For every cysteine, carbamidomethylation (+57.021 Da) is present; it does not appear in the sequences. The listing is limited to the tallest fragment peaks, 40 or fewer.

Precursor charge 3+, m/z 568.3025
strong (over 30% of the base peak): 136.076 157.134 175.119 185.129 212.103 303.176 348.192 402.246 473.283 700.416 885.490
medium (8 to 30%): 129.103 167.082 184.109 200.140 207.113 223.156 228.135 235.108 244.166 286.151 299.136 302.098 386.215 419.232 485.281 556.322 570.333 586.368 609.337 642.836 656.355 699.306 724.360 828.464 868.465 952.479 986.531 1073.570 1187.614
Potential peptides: {"AIYAPNSTGQNLAVQR": "99%"}
Chemical formula: C73H119N23O24; Calculated mass: 1701.8798 Da; Explained intensity: 84%; Cleavages seen: 14 of 15; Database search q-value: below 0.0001
Peak identities: y1 +R 175.12 | y2 +Q 303.18 | y3 +V 402.25 | y4 +A 473.28 | y5 +L 586.37 | y6 +N 700.42 | y7 +Q 828.46 | y8 +G 885.49 | y9 +T 986.53 | y10 +S 1073.57 | y11 +N 1187.61 | y12^2 +P 642.84 | b2 +AI 185.13 | b3 +Y 348.19 | b4 +A 419.23 | y2-NH3 286.15 | y8-NH3 868.47 | a2 157.13 | PN-CO internal 184.11 | NL-CO internal 200.14 | YA-CO internal 207.11 | PN internal 212.10 | NL internal 228.14 | YA internal 235.11 | PNS internal 299.14 | imm Y 136.08

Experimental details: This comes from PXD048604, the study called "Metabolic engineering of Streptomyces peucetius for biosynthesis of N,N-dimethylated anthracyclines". Biological source: Streptomyces peucetius subsp. caesius. The digestion used trypsin. Note that the data were acquired on Q Exactive HF with HCD fragmentation.